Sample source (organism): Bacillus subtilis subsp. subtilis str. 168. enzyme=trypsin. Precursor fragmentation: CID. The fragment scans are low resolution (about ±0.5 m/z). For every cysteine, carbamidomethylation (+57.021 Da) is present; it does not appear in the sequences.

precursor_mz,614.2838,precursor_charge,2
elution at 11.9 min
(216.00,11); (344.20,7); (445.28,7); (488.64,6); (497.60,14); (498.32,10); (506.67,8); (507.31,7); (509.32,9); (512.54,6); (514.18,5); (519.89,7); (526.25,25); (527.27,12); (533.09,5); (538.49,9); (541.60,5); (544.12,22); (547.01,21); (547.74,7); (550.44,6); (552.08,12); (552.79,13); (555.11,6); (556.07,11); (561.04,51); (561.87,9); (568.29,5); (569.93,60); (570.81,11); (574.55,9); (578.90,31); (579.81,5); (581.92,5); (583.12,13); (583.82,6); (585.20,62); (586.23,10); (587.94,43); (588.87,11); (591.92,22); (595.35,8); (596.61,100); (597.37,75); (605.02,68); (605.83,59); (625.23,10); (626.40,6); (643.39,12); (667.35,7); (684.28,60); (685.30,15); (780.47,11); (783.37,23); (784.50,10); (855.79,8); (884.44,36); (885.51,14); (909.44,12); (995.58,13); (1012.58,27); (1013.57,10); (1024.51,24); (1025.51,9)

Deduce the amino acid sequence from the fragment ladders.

The precursor ion (m/z 614.2838, charge 2+) has a neutral mass of 1226.553 Da.

y series, reading in from the C-terminus, initial value water plus a proton (19.018):
y 585.20: +566.18 = a gap that this step does not resolve
y 684.28: +99.08 = V
y 783.37: +99.09 = V
y 884.44: +101.07 = T
y 1012.58: +128.14 = K/Q
From the last y ion to the intact peptide (MH+): 214.98 = a gap, perhaps K/Q + S, or N + T

b ladder as read from the N-terminus, with a proton (1.007) as the base:
b2 216.00: +214.99 = a gap, perhaps K/Q + S, or N + T
b3 344.20: +128.20 = K/Q
b4 445.28: +101.08 = T
b6 643.39: +198.11 = a gap, perhaps P + T, or V + V
b7 780.47: +137.08 = H
b8 909.44: +128.97 = E
b9 1024.51: +115.07 = D
From the last b ion up to MH+ less water: 185.04 = a gap, perhaps A + N, or G + K/Q

Sequence with mass gaps: {214.99}(K/Q)TVVHED{185.04}.

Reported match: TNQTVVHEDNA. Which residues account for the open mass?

214.99 Da is TN, whose residues add up to 215.091.
185.04 Da is NA, whose residues add up to 185.080.
Its calculated mass is 1226.553 Da, and the precursor gives 1226.553.

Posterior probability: 0.99
Explained peaks: 216.00 b2 | 344.20 b3 | 445.28 b4 | 506.67 y9^2+ | 526.25 b5-18 | 568.29 y5-17 | 569.93 b10^2+ | 585.20 y5 | 586.23 y5 isotope | 605.02 p-18^2+ | 643.39 b6 | 667.35 y6-17 | 684.28 y6 | 685.30 y6 isotope | 780.47 b7 | 783.37 y7 | 784.50 y7 isotope | 884.44 y8 | 885.51 y8 isotope | 909.44 b8 | 1012.58 y9 | 1013.57 y9 isotope | 1024.51 b9 | 1025.51 b9 isotope